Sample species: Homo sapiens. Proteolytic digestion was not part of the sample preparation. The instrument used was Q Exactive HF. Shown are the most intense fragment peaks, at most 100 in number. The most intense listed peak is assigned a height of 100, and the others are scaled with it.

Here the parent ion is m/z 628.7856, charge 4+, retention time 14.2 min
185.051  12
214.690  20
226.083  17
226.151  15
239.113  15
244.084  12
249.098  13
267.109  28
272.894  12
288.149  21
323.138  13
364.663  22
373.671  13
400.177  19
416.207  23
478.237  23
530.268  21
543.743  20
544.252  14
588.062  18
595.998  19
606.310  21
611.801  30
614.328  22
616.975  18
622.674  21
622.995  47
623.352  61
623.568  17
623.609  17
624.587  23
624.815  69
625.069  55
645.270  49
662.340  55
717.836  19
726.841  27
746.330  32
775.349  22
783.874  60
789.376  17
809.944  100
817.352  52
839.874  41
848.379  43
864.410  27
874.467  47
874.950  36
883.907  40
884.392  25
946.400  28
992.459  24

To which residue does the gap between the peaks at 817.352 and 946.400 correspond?
The gap is 129.048, which matches glutamate (E), residue mass 129.043.

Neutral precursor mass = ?
Neutral mass: 2511.113 Da; formula: (m/z − 1.00728) × 4.

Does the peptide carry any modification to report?
No, nothing to report.

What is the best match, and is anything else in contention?
* RMQNDTAENETTEKEEKSESR (99%)

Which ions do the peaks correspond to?
b2: 288.149
b5++: 323.138
b6-H2O++: 364.663
b6++: 373.671
b7-H2O++: 400.177
b3: 416.207
y5: 606.310
y10++: 611.801
b5: 645.270
y12-H2O++: 717.836
y12++: 726.841
b6: 746.330
y13-NH3++: 775.349
y13++: 783.874
b7: 817.352
y14-NH3++: 839.874
y14++: 848.379
y7: 864.410
y15++: 883.907
b8: 946.400